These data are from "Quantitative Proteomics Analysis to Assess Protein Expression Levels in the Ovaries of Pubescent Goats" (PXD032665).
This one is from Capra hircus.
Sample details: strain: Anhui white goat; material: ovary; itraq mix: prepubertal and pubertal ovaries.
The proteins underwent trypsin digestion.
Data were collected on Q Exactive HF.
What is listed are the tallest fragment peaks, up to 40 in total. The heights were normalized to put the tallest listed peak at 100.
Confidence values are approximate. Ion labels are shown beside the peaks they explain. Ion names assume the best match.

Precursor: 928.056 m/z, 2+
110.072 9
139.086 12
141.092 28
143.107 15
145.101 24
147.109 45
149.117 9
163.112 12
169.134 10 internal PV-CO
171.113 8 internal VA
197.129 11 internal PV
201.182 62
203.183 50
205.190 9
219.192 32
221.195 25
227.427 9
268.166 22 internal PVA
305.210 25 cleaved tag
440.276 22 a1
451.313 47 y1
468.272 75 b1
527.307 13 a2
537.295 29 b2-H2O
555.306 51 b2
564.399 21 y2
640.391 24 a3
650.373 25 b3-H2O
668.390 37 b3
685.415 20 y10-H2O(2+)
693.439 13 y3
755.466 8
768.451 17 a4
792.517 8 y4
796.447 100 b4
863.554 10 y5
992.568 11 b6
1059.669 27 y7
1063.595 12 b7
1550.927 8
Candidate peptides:
1. (itraq8)-YSLQPVAVELK(itraq8) - confident, 99%
Modifications: an iTRAQ 8-plex tag on the N-terminus and an iTRAQ 8-plex tag on K11
Elemental formula: C72[13C]14H143N19[15N]2O23
Theoretical neutral mass: 1854.1076 Da
Share of listed intensity explained: 64%
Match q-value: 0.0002
Protein match: Phosphoglycerate kinase (PGK1, A0A452E122)
Organism: Capra hircus
Neutral mass: 1854.097 Da